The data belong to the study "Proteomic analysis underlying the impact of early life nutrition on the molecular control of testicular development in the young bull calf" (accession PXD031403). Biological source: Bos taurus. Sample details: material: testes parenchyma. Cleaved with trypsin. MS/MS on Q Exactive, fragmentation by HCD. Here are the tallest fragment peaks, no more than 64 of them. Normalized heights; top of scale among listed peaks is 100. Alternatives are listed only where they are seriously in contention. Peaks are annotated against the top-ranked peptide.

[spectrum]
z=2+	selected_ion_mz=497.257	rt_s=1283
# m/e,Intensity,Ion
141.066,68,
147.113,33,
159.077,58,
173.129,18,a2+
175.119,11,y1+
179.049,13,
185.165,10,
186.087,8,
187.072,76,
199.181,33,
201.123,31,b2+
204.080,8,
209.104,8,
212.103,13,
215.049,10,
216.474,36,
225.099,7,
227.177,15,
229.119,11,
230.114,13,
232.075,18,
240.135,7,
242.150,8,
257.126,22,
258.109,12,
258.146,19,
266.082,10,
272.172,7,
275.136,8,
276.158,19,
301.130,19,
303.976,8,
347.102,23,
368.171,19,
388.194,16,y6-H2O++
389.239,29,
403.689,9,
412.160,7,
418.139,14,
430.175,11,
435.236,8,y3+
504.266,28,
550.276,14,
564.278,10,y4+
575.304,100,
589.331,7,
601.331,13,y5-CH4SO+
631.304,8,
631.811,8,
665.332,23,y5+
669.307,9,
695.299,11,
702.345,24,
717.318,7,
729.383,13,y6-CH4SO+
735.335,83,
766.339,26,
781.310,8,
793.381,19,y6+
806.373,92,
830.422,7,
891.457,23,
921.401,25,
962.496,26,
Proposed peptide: VTQTELM(ox)R - 90%
PTMs: oxidation on M7 | Explained intensity: 12% | Bonds covered: 5 of 7 | Residues the ladder does not order: V1-T2, L6-M7